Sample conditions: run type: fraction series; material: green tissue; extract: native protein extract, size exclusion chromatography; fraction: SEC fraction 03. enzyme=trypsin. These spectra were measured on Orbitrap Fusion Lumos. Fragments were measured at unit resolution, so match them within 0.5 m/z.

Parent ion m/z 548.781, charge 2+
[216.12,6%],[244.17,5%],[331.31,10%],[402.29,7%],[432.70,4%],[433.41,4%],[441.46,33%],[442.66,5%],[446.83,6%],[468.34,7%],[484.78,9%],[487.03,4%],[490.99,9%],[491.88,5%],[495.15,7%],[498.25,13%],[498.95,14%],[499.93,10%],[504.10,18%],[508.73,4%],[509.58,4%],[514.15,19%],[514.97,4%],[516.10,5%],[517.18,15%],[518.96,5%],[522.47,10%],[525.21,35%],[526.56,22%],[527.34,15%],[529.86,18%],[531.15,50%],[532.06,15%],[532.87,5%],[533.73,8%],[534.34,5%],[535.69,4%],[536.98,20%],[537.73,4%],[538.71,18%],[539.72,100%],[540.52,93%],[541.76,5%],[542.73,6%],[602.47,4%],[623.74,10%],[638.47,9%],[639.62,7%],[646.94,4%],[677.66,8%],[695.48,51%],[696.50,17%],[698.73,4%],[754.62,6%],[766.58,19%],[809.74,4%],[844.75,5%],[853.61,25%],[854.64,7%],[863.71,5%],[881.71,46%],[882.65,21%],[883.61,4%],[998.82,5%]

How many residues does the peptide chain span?
Peptide length = 10 residues.

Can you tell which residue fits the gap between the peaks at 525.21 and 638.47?
The match is leucine or isoleucine (L/I): gap 113.26, residue mass 113.08.

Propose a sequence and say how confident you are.
TNWGIGHSPK, almost certain

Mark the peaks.
p-H2O++ (539.72); y7 (695.48); y8 (881.71); y5 (525.21); y8++ or b4-H2O (441.46); b8 (853.61); y8 13C (882.65); b7 (766.58); y7 13C (696.50); y9++ (498.25); y3 (331.31); y6 (638.47); b8 13C (854.64); y4 (468.34); b3 (402.29); b2 (216.12); y8-H2O (863.71); y2 (244.17)

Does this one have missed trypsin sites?
None.

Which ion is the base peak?
What appears at m/z 539.72 is p-H2O++, namely the whole peptide after loss of water.